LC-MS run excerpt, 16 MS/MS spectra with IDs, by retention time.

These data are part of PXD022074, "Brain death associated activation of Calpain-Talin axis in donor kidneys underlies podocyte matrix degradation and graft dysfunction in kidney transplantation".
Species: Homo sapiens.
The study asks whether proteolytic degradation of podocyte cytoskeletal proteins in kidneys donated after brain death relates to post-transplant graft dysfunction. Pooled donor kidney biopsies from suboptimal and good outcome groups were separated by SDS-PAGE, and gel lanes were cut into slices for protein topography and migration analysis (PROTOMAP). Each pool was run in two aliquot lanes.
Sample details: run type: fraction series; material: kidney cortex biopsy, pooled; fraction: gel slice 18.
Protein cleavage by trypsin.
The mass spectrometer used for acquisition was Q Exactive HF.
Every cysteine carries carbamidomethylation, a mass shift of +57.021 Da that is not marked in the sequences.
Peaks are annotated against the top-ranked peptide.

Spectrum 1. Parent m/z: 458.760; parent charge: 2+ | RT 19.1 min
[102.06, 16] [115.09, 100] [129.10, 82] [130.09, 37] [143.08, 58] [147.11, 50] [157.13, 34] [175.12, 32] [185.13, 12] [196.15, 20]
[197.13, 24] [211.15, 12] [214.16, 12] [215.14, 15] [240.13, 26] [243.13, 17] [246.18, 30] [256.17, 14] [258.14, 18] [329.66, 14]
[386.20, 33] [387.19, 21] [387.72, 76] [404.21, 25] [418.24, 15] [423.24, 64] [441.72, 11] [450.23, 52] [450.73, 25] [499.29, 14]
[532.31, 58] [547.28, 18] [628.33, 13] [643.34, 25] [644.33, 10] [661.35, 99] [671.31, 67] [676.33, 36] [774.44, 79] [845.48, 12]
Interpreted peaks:
* 147.11 = y1+
* 404.21 = y3+
* 532.31 = y4+
* 661.35 = y5+
* 774.44 = y6+
* 387.72 = y6++
* 845.48 = y7+
* 423.24 = y7++
* 143.08 = b2+
* 256.17 = b3+
* 129.10 = y1-H2O+
* 130.09 = y1-NH3+
* 258.14 = y2-H2O+
* 386.20 = y3-H2O+
* 387.19 = y3-NH3+
* 643.34 = y5-H2O+
* 644.33 = y5-NH3+
* 115.09 = a2+
* 157.13 = internal-AL-CO
* 185.13 = internal-AL
* 215.14 = internal-LE-CO
* 243.13 = internal-LE
* 499.29 = internal-LEKQ
* 102.06 = E immonium
Proposed peptides:
1. AALEKQEK: secure, 99%
PTMs: none
Chemical formula: C39H69N11O14
Share of listed intensity explained: 71%
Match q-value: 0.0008
From protein: Charged multivesicular body protein 2b (CHMP2B, Q9UQN3)

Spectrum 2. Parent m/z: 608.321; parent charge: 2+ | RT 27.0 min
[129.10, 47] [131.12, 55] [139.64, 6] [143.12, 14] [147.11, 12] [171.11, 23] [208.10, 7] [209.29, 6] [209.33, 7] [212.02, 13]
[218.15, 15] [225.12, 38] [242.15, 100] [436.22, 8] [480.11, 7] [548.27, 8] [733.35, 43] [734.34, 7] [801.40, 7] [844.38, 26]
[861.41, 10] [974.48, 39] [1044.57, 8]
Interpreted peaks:
* 147.11 = y1+
* 218.15 = y2+
* 548.27 = y5+
* 733.35 = y7+
* 861.41 = y8+
* 974.48 = y9+
* 242.15 = b2+
* 129.10 = y1-H2O+
* 844.38 = y8-NH3+
* 225.12 = b2-NH3+
Proposed peptides:
1. LQIQGQTNDAK: secure, 99%
PTMs: none
Chemical formula: C50H86N16O19
Share of listed intensity explained: 67%
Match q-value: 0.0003
From protein: Kidney mitochondrial carrier protein 1 (SLC25A30, Q5SVS4)

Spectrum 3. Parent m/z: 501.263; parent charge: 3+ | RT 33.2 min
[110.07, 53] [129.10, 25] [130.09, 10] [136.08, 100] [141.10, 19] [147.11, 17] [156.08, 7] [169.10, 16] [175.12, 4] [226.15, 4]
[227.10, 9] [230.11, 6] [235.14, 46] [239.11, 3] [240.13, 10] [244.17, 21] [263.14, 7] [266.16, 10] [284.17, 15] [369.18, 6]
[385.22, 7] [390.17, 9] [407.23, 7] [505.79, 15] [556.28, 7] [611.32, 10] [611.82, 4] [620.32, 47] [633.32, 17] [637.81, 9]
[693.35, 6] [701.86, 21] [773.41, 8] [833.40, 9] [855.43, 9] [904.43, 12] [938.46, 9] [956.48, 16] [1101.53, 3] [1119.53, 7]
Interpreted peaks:
* 147.11 = y1+
* 284.17 = y2+
* 385.22 = y3+
* 505.79 = y9++
* 620.32 = y12++
* 701.86 = y13++
* 263.14 = b2+
* 129.10 = y1-H2O+
* 130.09 = y1-NH3+
* 266.16 = y2-H2O+
* 611.32 = y12-H2O++
* 611.82 = y12-NH3++
* 235.14 = a2+
* 239.11 = internal-TH
* 110.07 = H immonium
* 136.08 = Y immonium
Proposed peptides:
1. VYGGDDRIGALTHK: probable, 90%
PTMs: none
Chemical formula: C65H104N20O21
Share of listed intensity explained: 63%
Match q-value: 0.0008
From protein: Hydroxyacylglutathione hydrolase, mitochondrial (HAGH, Q16775)

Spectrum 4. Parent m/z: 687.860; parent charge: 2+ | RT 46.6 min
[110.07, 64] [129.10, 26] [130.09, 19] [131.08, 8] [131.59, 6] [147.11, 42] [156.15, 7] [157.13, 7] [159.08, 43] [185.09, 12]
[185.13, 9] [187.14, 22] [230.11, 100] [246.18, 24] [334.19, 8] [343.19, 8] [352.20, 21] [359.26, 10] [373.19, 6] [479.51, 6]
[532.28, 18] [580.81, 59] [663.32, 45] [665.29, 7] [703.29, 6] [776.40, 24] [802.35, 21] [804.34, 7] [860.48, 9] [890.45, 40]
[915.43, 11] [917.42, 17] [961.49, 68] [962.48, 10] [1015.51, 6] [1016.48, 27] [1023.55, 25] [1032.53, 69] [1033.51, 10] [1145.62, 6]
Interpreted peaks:
* 532.28 = y5+
* 663.32 = y6+
* 776.40 = y7+
* 890.45 = y8+
* 961.49 = y9+
* 1032.53 = y10+
* 1145.62 = y11+
* 159.08 = b2+
* 230.11 = b3+
* 343.19 = b4+
* 1015.51 = y10-NH3+
* 131.08 = a2+
* 157.13 = internal-AL-CO
* 185.13 = internal-AL
Proposed peptides:
1. SAALAANLMNSGVR: secure, 99%
PTMs: none
Chemical formula: C56H99N19O19S
Share of listed intensity explained: 48%
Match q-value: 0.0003
From protein: 15-hydroxyprostaglandin dehydrogenase [NAD(+)] (HPGD, P15428)
Looks chimeric with: TLHYECIVLVK/2 at m/z 687.88, with y1+ 147.11, y2+ 246.18, b3+ 352.20, y3+ 359.26, b6+ 804.34, b7+ 917.42, b8+ 1016.48, y8+ 1023.55

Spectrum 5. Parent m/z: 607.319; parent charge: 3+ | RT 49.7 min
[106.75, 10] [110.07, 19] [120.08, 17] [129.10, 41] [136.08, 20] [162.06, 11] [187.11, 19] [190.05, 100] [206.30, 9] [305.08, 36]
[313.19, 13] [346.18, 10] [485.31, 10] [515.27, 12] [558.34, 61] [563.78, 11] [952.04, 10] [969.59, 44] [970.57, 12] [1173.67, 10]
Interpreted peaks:
* 558.34 = y4+
* 969.59 = y8+
* 1173.67 = y10+
* 190.05 = b1+
* 305.08 = b2+
* 129.10 = y1-H2O+
* 162.06 = a1+
* 187.11 = internal-VS
* 313.19 = internal-PSK
* 120.08 = F immonium
Proposed peptides:
1. [+42.0106]-M[+15.9949]DVSGVGFPSKVPWKK: probable, 90%
PTMs: acetylation on the N-terminus and oxidation on M1
Chemical formula: C84H130N20O23S
Share of listed intensity explained: 74%
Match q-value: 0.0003
From protein: Kynurenine formamidase (AFMID, Q63HM1)

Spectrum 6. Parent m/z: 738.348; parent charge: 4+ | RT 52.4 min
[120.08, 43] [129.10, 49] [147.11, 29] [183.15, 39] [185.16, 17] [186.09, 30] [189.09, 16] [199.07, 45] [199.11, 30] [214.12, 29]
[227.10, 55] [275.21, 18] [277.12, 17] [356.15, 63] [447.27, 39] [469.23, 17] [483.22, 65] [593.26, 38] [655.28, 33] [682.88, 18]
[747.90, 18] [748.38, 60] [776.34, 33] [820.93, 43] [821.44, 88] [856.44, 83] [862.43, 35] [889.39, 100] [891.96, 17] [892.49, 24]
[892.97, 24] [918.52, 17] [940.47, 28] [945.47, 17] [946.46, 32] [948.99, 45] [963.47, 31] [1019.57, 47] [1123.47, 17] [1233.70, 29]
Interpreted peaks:
* 447.27 = y4+
* 1123.47 = y10+
* 655.28 = y12++
* 776.34 = y14++
* 889.39 = y16++
* 593.26 = y16+++
* 748.38 = b6+
* 862.43 = b7+
* 963.47 = b8+
* 821.44 = b14++
* 945.47 = b8-H2O+
* 946.46 = b8-NH3+
* 356.15 = internal-PEE
* 469.23 = internal-LPEE
Proposed peptides:
1. KLDDYLNTPLPEEIDANTCGEDKGSR: probable, 90%
PTMs: only the fixed ones
Chemical formula: C123H196N34O48S
Share of listed intensity explained: 41%
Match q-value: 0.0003
From protein: Chloride intracellular channel protein 5 (CLIC5, Q9NZA1)

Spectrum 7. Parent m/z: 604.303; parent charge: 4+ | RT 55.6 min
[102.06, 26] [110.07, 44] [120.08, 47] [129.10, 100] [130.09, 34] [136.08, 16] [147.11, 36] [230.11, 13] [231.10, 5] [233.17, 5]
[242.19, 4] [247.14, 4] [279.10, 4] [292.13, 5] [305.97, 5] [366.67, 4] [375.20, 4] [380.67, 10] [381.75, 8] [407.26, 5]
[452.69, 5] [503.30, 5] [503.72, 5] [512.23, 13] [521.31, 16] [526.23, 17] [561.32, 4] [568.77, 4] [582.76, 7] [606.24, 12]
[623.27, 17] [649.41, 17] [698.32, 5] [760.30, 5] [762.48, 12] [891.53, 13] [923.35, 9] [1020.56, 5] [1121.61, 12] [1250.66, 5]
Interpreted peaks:
* 147.11 = y1+
* 407.26 = y3+
* 521.31 = y4+
* 649.41 = y5+
* 762.48 = y6+
* 381.75 = y6++
* 891.53 = y7+
* 1020.56 = y8+
* 1121.61 = y9+
* 561.32 = y9++
* 1250.66 = y10+
* 623.27 = b5+
* 380.67 = b6++
* 452.69 = b8++
* 526.23 = b9++
* 582.76 = b10++
* 129.10 = y1-H2O+
* 130.09 = y1-NH3+
* 242.19 = y2-H2O+
* 503.30 = y4-H2O+
* 606.24 = b5-NH3+
* 231.10 = internal-ET
* 279.10 = internal-YD
* 292.13 = internal-SGF
* 375.20 = internal-NFL
* 102.06 = E immonium
* 110.07 = H immonium
* 120.08 = F immonium
* 136.08 = Y immonium
Proposed peptides:
1. KYDTDHSGFIETEELKNFLK: secure, 99%
PTMs: none
Chemical formula: C109H164N26O36
Share of listed intensity explained: 87%
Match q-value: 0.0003
From protein: Calbindin (CALB1, P05937)

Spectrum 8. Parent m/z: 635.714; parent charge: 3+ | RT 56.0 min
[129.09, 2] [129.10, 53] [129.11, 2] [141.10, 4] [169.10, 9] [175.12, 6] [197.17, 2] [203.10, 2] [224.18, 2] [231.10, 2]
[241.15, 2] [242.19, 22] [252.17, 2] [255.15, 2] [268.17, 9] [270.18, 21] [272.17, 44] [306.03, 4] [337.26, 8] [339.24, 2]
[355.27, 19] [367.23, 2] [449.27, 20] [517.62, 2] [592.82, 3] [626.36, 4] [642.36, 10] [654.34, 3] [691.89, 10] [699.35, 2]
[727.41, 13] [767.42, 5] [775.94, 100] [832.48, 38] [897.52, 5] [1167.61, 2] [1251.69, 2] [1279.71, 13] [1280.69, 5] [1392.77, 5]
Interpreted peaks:
* 175.12 = y1+
* 272.17 = y2+
* 897.52 = y7+
* 449.27 = y7++
* 592.82 = y10++
* 642.36 = y11++
* 691.89 = y12++
* 727.41 = y13++
* 775.94 = y14++
* 517.62 = y14+++
* 832.48 = y15++
* 242.19 = b2+
* 355.27 = b3+
* 255.15 = y2-NH3+
* 767.42 = y6-NH3+
* 1167.61 = y10-NH3+
* 224.18 = b2-H2O+
* 337.26 = b3-H2O+
* 141.10 = internal-PA-CO
* 169.10 = internal-PA
* 268.17 = internal-PAV
* 270.18 = internal-AVV
* 339.24 = internal-KLP
* 367.23 = internal-PAVV
* 129.11 = R immonium
Proposed peptides:
1. LKLPAVVTADLRLNEPR: secure, 99%
PTMs: none
Chemical formula: C85H149N25O24
Share of listed intensity explained: 78%
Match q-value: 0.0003
From protein: Electron transfer flavoprotein subunit beta (ETFB, P38117)

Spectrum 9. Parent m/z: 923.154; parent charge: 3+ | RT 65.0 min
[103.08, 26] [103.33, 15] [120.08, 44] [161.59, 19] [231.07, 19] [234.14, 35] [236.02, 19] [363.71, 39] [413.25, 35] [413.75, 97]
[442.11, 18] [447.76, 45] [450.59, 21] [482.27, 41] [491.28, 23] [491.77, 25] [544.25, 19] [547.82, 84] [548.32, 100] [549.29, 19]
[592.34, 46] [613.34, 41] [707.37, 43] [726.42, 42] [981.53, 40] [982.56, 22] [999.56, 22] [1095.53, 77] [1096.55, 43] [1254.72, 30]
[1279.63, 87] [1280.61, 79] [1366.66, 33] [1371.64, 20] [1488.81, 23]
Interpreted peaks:
* 234.14 = y2+
* 707.37 = y6+
* 1095.53 = y10+
* 1279.63 = y12+
* 1366.66 = y13+
* 613.34 = b7+
* 726.42 = b8+
* 363.71 = b8++
* 413.25 = b9++
* 999.56 = b11+
* 592.34 = b13++
* 1254.72 = b14+
* 1488.81 = b16+
* 447.76 = b10-H2O++
* 981.53 = b11-H2O+
* 491.28 = b11-H2O++
* 491.77 = b11-NH3++
* 547.82 = b12-H2O++
* 548.32 = b12-NH3++
* 120.08 = F immonium
Proposed peptides:
1. RGGGSVVIVSSIAAFSPSPGFSPYNVSK: probable, 90%
PTMs: none
Chemical formula: C125H195N33O38
Share of listed intensity explained: 66%
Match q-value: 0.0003

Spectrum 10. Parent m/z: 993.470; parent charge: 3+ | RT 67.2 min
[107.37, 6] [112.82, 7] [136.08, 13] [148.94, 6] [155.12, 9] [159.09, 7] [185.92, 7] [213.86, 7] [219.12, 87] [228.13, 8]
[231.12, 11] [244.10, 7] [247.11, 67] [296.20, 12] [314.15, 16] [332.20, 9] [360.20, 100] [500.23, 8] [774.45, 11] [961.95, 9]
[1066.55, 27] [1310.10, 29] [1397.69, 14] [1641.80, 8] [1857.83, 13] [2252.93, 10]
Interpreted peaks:
* 774.45 = y7+
* 1066.55 = y9+
* 1397.69 = y12+
* 1641.80 = y14+
* 1857.83 = y16+
* 1310.10 = y23++
* 247.11 = b2+
* 360.20 = b3+
* 296.20 = b3-CH4SO+
* 219.12 = a2+
* 332.20 = a3+
* 314.15 = internal-GANA
* 136.08 = Y immonium
* 159.09 = W immonium
Proposed peptides:
1. M[+15.9949]VIWGANAYVTDEDSMIYEGIRDVSK: probable, 90%
PTMs: oxidation on M1
Chemical formula: C130H200N32O44S2
Share of listed intensity explained: 81%
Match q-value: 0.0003
From protein: Serine hydrolase BPHL (BPHL, Q86WA6)

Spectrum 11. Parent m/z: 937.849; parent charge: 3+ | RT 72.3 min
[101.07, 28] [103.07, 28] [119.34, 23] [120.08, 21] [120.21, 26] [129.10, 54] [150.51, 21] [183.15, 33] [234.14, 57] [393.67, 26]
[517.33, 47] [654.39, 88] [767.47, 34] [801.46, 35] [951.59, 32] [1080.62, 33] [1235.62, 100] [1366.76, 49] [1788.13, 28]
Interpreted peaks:
* 234.14 = y2+
* 517.33 = y5+
* 654.39 = y6+
* 767.47 = y7+
* 951.59 = y9+
* 1080.62 = y10+
* 1366.76 = y13+
* 801.46 = b7+
* 1235.62 = b11+
* 129.10 = y1-H2O+
* 101.07 = Q immonium
* 120.08 = F immonium
Proposed peptides:
1. KVALEM[+15.9949]LFTGEPISAQEALLHGLLSK: probable, 90%
PTMs: oxidation on M6
Chemical formula: C127H211N31O38S
Share of listed intensity explained: 76%
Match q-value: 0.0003
From protein: Enoyl-CoA hydratase domain-containing protein 3, mitochondrial (ECHDC3, Q96DC8)

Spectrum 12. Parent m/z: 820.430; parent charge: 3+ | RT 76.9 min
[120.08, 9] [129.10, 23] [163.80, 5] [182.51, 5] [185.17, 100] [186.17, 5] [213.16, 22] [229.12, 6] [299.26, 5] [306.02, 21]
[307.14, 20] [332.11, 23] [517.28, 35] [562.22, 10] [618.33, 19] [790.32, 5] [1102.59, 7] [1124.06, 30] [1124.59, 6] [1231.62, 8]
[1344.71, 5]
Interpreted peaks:
* 307.14 = y2+
* 517.28 = y4+
* 618.33 = y5+
* 1102.59 = y9+
* 1231.62 = y10+
* 1344.71 = y11+
* 1124.06 = y19++
* 213.16 = b2+
* 129.10 = y1-H2O+
* 185.17 = a2+
* 229.12 = internal-VE
* 332.11 = internal-SDE
* 186.17 = a2+ isotope
Proposed peptides:
1. LVSDEMVVELIEKNLETPLCK: probable, 90%
PTMs: only the fixed ones
Chemical formula: C107H183N25O36S2
Share of listed intensity explained: 82%
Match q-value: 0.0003
From protein: Adenylate kinase 2, mitochondrial (AK2, P54819)

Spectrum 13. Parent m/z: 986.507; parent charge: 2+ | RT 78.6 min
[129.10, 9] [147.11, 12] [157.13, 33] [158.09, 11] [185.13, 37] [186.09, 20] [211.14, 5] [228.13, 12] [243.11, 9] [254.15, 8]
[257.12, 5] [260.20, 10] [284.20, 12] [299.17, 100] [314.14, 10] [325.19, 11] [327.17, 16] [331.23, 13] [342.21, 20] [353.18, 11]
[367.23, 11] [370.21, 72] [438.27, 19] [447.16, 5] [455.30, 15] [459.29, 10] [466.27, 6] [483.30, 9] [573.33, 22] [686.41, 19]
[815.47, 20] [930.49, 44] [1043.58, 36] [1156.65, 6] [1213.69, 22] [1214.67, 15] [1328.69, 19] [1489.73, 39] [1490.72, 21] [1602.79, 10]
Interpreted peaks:
* 147.11 = y1+
* 260.20 = y2+
* 1489.73 = y12+
* 1602.79 = y13+
* 257.12 = b2+
* 370.21 = b3+
* 483.30 = b4+
* 129.10 = y1-H2O+
* 353.18 = b3-NH3+
* 466.27 = b4-NH3+
* 342.21 = a3+
* 455.30 = a4+
Proposed peptides:
1. QQLLADRQAFHM[+15.9949]EQLK: probable, 90%
PTMs: oxidation on M12
Chemical formula: C85H138N26O26S
Share of listed intensity explained: 28%
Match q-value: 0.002
From protein: SWI/SNF complex subunit SMARCC2 (SMARCC2, Q8TAQ2)
Looks chimeric with: ALNALCDGLIDELNQALK/2 at m/z 986.01, with b2+ 185.13, b3+ 299.17, y3+ 331.23, y4+ 459.29, y5+ 573.33, y7+ 815.47, y8+ 930.49, y9+ 1043.58

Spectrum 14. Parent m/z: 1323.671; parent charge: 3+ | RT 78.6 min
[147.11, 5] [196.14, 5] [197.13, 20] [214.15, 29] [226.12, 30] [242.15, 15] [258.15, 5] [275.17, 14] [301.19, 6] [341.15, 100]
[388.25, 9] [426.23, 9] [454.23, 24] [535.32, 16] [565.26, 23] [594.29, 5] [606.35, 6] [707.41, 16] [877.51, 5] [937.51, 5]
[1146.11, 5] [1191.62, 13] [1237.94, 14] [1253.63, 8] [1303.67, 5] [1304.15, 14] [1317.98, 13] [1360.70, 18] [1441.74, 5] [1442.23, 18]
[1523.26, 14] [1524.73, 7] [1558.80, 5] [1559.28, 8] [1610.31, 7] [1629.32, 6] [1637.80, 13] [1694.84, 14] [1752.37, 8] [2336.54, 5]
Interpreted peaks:
* 147.11 = y1+
* 275.17 = y2+
* 388.25 = y3+
* 535.32 = y4+
* 606.35 = y5+
* 707.41 = y6+
* 877.51 = y8+
* 1191.62 = y11+
* 937.51 = y17++
* 1303.67 = y24++
* 1441.74 = y26++
* 1523.26 = y27++
* 1558.80 = y28++
* 1637.80 = y30++
* 242.15 = b2+
* 258.15 = y2-NH3+
* 1629.32 = y30-NH3++
* 565.26 = b5-NH3+
* 214.15 = a2+
* 1317.98 = precursor-NH3+++
* 226.12 = internal-PQ
* 341.15 = internal-PQD
* 454.23 = internal-LPQD
Proposed peptides:
1. QLPQDLGTAYYLTSQAMVDNLALRDGQEGITAFLQK: probable, 90%
PTMs: none
Chemical formula: C175H278N46O57S
Share of listed intensity explained: 69%
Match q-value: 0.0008
From protein: Enoyl-CoA hydratase domain-containing protein 3, mitochondrial (ECHDC3, Q96DC8)

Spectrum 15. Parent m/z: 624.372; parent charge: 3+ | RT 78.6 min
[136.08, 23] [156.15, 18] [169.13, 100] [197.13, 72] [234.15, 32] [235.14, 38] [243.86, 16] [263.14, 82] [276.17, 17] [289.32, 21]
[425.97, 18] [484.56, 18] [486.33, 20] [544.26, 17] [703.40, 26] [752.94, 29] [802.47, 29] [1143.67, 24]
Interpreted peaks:
* 234.15 = y2+
* 802.47 = y7+
* 1143.67 = y10+
* 703.40 = y12++
* 752.94 = y13++
* 136.08 = Y immonium
Proposed peptides:
1. LGPVVYVLDLADRLISK: probable, 90%
PTMs: none
Chemical formula: C87H147N21O24
Share of listed intensity explained: 27%
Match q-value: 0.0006
From protein: E3 ubiquitin-protein ligase MARCHF5 (MARCHF5, Q9NX47)

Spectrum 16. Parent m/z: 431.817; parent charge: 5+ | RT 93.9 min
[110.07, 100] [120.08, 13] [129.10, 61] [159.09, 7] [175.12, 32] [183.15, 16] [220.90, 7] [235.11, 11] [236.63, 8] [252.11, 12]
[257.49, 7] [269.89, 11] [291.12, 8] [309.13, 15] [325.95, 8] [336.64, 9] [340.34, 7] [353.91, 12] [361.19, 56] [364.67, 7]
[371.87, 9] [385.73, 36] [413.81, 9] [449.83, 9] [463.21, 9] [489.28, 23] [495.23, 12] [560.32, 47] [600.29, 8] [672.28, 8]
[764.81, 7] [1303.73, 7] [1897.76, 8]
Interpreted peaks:
* 175.12 = y1+
* 361.19 = y3+
* 489.28 = y4+
* 560.32 = y5+
* 385.73 = y7++
* 257.49 = y7+++
* 252.11 = b2+
* 309.13 = b3+
* 672.28 = b6+
* 336.64 = b6++
* 236.63 = y4-NH3++
* 291.12 = b3-H2O+
* 110.07 = H immonium
* 120.08 = F immonium
* 159.09 = W immonium
Proposed peptides:
1. HNGPEHWHKDFPIAKGER: probable, 90%
PTMs: none
Chemical formula: C97H139N31O26
Share of listed intensity explained: 64%
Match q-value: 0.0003
From protein: Carbonic anhydrase 2 (CA2, P00918)